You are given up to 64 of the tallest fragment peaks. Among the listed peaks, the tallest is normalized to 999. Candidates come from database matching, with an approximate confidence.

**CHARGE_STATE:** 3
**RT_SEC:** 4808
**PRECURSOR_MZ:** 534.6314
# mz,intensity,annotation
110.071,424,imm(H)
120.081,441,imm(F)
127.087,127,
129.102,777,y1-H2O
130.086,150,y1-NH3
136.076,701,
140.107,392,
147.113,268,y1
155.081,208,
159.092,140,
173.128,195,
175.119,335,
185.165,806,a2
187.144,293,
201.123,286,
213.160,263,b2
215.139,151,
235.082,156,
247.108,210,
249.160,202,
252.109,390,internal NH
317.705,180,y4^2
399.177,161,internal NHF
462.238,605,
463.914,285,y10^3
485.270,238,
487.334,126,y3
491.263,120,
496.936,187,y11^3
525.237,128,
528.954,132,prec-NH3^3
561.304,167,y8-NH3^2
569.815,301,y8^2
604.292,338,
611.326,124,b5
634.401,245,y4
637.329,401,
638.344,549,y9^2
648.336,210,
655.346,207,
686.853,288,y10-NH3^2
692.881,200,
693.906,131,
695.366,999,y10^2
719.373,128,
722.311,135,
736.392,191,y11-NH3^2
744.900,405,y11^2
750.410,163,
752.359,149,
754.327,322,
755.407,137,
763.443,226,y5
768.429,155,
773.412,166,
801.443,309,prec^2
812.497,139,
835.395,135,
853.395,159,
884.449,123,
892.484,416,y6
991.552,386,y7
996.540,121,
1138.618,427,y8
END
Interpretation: LVNHFVEEFK(prop)RK
Certainty: 85%
Molecular formula: C75H116N20O19
Calculated mass: 1600.8726 Da
Precursor error: -0.1 ppm
Bonds covered: 10 of 11
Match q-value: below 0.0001
Observed mass: 1600.872 Da

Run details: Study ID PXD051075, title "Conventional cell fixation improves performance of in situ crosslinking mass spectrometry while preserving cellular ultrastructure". Species in the dataset: Escherichia coli and Homo sapiens. Sample details: strain: A549; material: cells; treatment: no fixation; dose: 1 mM labeling reagent; time: 30 min labeling; medium: Ham's F-12K with 10% FBS. enzyme=trypsin. MS2 spectra: HCD, acquired on Orbitrap Eclipse.